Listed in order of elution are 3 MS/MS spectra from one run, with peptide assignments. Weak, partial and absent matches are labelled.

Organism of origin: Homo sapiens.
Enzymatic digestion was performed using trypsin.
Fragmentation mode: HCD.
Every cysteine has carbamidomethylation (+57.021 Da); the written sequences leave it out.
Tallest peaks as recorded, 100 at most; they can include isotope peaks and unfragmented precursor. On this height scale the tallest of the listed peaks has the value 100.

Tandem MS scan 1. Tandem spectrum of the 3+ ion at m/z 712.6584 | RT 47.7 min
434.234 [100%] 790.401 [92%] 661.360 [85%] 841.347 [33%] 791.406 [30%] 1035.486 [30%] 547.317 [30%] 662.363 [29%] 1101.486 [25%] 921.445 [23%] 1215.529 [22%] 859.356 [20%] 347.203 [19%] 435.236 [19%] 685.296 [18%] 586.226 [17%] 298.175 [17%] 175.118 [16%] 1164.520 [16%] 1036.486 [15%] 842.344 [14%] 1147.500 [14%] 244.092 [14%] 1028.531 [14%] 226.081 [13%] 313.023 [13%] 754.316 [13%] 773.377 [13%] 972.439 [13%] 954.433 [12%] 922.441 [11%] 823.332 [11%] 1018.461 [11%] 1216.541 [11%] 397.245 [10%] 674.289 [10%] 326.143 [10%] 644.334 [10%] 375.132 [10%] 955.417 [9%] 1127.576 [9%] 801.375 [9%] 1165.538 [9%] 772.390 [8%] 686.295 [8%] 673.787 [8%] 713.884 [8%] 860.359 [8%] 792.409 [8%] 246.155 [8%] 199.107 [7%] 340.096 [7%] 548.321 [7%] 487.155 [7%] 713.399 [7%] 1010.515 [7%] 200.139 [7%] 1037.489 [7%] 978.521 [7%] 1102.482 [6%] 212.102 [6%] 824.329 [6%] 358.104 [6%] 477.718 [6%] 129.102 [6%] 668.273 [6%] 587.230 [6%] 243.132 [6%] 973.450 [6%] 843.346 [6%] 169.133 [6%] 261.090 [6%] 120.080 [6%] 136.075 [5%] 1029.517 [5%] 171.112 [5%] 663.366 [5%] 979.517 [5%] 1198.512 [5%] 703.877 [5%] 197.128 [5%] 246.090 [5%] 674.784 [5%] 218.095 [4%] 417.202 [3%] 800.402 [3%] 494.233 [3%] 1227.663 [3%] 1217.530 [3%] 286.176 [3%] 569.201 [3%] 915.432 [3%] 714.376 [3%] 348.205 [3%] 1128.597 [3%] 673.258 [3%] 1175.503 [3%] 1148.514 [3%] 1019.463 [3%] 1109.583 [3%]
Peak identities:
- 175.118: y1 +R
- 246.155: y2 +A
- 347.203: y3 +T
- 434.234: y4 +S
- 547.317: y5 +I
- 661.360: y6 +N
- 790.401: y7 +E
- 921.445: y8 +M
- 1035.486: y9 +N
- 1164.520: y10 +E
- 197.128: b2 +VP
- 586.226: b5 +N[+0.9840]NC
- 685.296: b6 +V
- 859.356: b8 +SS
- 972.439: b9 +I
- 1101.486: b10 +E
- 1215.529: b11 +N
- 417.202: y4-17
- 644.334: y6-17
- 772.390: y7-18
- 773.377: y7-17
- 1018.461: y9-17
- 1147.500: y10-17
- 569.201: b5-17
- 668.273: b6-17
- 754.316: b7-18
- 841.347: b8-18
- 954.433: b9-18
- 955.417: b9-17
- 1198.512: b11-17
- 169.133: a2
- 218.095: int. NM-28
- 226.081: int. EN-18
- 243.132: int. IE
- 244.092: int. EN
- 246.090: int. NM
- 261.090: int. ME
- 375.132: int. ENM
- 487.155: int. PN[+0.9840]NC
- 673.258: int. PN[+0.9840]NCVS
- 348.205: y3+i
- 435.236: y4+i
- 548.321: y5+i
- 587.230: b5+i
- 662.363: y6+i
- 663.366: y6+2i
- 686.295: b6+i
- 791.406: y7+i
- 792.409: y7+2i
- 842.344: b8-18+i
- 843.346: b8-18+2i
- 860.359: b8+i
- 922.441: y8+i
- 973.450: b9+i
- 1019.463: y9-17+i
- 1036.486: y9+i
- 1037.489: y9+2i
- 1102.482: b10+i
- 1216.541: b11+i
Best hit: VPN[+0.9840]NCVSSIENMENISTAR, moderate / VPNN[+0.9840]CVSSIENMENISTAR, very low
The peaks do not settle the modification site.

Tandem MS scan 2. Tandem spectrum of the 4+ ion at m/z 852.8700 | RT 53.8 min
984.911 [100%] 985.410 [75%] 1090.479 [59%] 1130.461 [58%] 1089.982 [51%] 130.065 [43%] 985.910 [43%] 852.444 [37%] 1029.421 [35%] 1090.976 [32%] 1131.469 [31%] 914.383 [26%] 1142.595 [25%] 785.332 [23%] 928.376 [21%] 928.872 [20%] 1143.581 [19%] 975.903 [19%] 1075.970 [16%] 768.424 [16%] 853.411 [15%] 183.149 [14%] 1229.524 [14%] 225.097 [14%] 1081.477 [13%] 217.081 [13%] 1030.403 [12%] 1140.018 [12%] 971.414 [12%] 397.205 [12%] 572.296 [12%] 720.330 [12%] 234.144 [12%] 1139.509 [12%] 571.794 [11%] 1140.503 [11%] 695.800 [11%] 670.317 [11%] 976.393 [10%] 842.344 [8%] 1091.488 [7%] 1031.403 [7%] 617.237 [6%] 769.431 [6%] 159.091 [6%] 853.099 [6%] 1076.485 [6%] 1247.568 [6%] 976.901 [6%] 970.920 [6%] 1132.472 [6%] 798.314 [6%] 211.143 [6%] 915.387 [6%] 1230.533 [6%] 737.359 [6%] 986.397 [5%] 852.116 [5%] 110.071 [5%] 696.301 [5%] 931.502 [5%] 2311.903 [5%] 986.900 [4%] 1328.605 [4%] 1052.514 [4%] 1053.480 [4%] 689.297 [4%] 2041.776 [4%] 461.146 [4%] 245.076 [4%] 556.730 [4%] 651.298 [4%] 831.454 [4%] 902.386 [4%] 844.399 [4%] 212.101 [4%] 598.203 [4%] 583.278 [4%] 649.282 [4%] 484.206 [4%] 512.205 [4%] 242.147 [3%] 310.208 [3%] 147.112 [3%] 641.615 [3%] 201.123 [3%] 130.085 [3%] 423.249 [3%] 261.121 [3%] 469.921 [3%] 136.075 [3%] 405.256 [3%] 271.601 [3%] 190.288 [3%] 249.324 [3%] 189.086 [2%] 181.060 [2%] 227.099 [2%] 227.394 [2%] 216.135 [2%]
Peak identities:
- 147.112: y1 +K
- 234.144: y2 +S
- 397.205: y3 +Y
- 583.278: y4 +W
- 670.317: y5 +S
- 785.332: y6 +D
- 914.383: y7 +E
- 1029.421: y8 +D
- 1130.461: y9 +T
- 1229.524: y10 +V
- 720.330: y12^2 +PL
- 225.097: b2 +HS
- 512.205: b5 +AES
- 798.314: b15^2
- 928.376: b17^2 +PY
- 984.911: b18^2 +L
- 689.297: b19^3 +P
- 1089.982: b20^2 +L
- 1139.509: b21^2 +V
- 1247.568: b23^2 +TD
- 130.085: y1-17
- 216.135: y2-18
- 556.730: y9-18^2
- 975.903: b18-18^2
- 976.393: b18-17^2
- 1081.477: b20-17^2
- 183.149: int. LP-28
- 189.086: int. ST
- 201.123: int. VT
- 211.143: int. LP
- 217.081: int. ES
- 245.076: int. ED
- 261.121: int. PY
- 461.146: int. TDED
- 737.359: int. PEHPYL
- 110.071: immonium H
- 136.075: immonium Y
- 159.091: immonium W
- 915.387: y7+i
- 928.872: b17^2+i
- 976.901: b18-17^2+i
- 985.410: b18^2+i
- 985.910: b18^2+2i
- 1090.479: b20^2+i
- 1090.976: b20^2+2i
- 1131.469: y9+i
- 1132.472: y9+2i
- 1140.018: b21^2+i
- 1230.533: y10+i
Best hit: HSAESSTSEDNSPEHPYLPLVTDEDSWYSK selected as M+1, high

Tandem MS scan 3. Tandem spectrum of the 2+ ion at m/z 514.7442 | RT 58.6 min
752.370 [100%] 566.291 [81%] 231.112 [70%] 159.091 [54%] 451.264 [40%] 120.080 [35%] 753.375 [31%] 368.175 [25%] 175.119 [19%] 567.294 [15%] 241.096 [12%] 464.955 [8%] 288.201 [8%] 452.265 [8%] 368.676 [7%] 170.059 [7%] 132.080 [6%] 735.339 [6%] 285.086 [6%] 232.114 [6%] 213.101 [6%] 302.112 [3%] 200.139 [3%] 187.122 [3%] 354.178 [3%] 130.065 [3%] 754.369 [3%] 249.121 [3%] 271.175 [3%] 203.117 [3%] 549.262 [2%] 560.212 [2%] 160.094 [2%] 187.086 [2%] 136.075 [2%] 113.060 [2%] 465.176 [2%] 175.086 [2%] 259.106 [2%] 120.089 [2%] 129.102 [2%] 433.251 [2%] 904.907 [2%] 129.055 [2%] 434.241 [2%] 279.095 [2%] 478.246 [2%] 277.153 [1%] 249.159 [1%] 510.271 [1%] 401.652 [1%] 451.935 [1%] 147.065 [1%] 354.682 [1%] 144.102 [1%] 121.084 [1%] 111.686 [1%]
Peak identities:
- 175.119: y1 +R
- 288.201: y2 +I
- 451.264: y3 +Y
- 566.291: y4 +D
- 752.370: y5 +W
- 271.175: y2-17
- 433.251: y3-18
- 434.241: y3-17
- 549.262: y4-17
- 735.339: y5-17
- 368.175: y5-17^2
- 259.106: b2-18
- 560.212: b4-18
- 249.121: a2
- 249.159: int. YI-28
- 277.153: int. YI
- 279.095: int. DY
- 302.112: int. WD
- 465.176: int. WDY
- 120.080: immonium F
- 136.075: immonium Y
- 159.091: immonium W
- 121.084: immonium F+i
- 160.094: immonium W+i
- 368.676: y5-17^2+i
- 452.265: y3+i
- 567.294: y4+i
- 753.375: y5+i
Best hit: [+42.0106]-SFWDYIR, very high